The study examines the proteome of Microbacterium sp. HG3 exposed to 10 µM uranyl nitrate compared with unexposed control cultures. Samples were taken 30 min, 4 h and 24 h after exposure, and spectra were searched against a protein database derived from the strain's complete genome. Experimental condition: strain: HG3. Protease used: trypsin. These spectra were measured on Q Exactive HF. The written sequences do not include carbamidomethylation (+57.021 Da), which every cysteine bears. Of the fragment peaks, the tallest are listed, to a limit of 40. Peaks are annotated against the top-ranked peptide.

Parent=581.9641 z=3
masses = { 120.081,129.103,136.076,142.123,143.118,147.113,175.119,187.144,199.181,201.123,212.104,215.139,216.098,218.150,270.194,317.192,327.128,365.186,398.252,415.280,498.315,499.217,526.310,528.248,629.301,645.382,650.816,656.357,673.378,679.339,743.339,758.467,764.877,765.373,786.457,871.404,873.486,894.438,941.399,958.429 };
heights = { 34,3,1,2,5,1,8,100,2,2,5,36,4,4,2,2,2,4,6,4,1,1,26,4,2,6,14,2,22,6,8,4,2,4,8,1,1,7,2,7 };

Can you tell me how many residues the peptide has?
It has 14 residues.

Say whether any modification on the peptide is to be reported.
Reportable modification: yes; oxidation on M12.

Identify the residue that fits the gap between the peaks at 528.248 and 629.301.
Gap: 101.053 | Match: threonine (T) | Residue mass: 101.048

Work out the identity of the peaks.
120.081 (F immonium); 129.103 (y1-H2O); 136.076 (Y immonium); 147.113 (y1); 201.123 (y2-NH3); 218.150 (y2); 270.194 (b2); 365.186 (y3); 398.252 (b3); 498.315 (a4); 526.310 (b4); 528.248 (y4); 629.301 (y5); 645.382 (a5); 656.357 (b5-NH3); 673.378 (b5); 679.339 (y6-CH4SO); 743.339 (y6); 758.467 (a6); 786.457 (b6); 871.404 (y7); 873.486 (b7); 894.438 (y8-CH4SO); 941.399 (y8-NH3); 958.429 (y8)

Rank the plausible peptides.
RIQQFLSQNTYM[+15.9949]AK
Probability: 99%

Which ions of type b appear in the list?
b2, b3, b4, b5, b6 and b7.

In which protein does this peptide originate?
ATP synthase subunit beta (atpD, A0A4Y3QHD2, Microbacterium testaceum), residues 413 to 426; number of other genes with the same peptide: 1.

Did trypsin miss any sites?
The peptide has 1, after R1.